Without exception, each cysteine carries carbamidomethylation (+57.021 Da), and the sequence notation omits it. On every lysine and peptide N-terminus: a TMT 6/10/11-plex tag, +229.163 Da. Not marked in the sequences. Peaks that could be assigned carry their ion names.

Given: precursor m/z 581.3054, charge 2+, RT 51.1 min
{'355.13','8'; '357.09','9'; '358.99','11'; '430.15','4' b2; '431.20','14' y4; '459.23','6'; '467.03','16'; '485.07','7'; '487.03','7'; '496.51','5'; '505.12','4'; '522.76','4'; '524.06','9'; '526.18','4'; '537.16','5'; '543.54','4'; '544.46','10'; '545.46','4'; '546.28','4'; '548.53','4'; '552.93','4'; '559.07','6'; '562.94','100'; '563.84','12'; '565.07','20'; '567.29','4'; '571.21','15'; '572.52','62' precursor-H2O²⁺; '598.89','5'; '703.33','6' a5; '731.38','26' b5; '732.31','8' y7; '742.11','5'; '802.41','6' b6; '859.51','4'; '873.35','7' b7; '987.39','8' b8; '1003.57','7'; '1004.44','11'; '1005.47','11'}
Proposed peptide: AETAEAANR
Posterior probability: 99%
Modifications: only the fixed ones
Intensity explained: 30%
Bond coverage: 5 of 8
From protein: Guanylate-binding protein 2 (Gbp2, Q63663)
Residues: 494-502
Precursor neutral mass: 1160.596 Da

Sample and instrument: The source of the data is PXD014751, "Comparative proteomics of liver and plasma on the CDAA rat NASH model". Biological source: Rattus norvegicus. Cleavage enzyme: trypsin. Instrument: Orbitrap Fusion Lumos (fragmentation by CID). Fragment tolerance: 0.5 m/z.